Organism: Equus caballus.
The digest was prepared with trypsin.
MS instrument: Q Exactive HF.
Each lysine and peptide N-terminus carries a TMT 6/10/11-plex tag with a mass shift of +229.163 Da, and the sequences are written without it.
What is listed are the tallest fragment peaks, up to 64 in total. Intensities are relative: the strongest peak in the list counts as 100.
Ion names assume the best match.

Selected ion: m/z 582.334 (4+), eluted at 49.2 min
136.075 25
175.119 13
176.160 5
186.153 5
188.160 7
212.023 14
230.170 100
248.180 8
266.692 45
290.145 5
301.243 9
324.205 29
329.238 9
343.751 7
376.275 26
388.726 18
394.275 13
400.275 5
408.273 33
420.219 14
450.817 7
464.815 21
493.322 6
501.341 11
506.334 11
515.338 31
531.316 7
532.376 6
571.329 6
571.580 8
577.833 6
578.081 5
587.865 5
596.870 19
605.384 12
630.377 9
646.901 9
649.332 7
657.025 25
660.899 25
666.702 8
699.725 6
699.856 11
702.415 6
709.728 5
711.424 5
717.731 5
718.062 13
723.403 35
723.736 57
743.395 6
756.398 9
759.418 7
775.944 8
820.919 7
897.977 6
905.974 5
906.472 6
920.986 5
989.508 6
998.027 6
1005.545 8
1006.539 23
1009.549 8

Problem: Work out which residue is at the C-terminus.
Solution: It is lysine (K).

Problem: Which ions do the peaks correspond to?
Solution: immonium Y = 136.075 | tag ion = 230.170 | y2^2+ = 266.692 | a1 = 301.243 | y3^2+ = 324.205 | b1 = 329.238 | b2^2+ = 343.751 | y1 = 376.275 | y4^2+ = 388.726 | b3^2+ = 408.273 | b4^2+ = 464.815 | b5-H2O^2+ = 506.334 | b5^2+ = 515.338 | y2 = 532.376 | prec-H2O^4+ = 577.833 | prec-NH3^4+ = 578.081 | b6-H2O^2+ = 587.865 | b6^2+ = 596.870 | y3-NH3 = 630.377 | y8^2+ = 649.332 | b7^2+ = 660.899 | y12^3+ = 666.702 | y9^2+ = 699.856 | b8-H2O^2+ = 702.415 | b8^2+ = 711.424 | y10^2+ = 756.398 | y4-NH3 = 759.418 | b9^2+ = 775.944 | y11^2+ = 820.919 | b11^2+ = 897.977 | y6-NH3 = 989.508 | y6 = 1006.539

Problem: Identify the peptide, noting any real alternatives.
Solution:
- VKELTYQTEEDRK (0.99)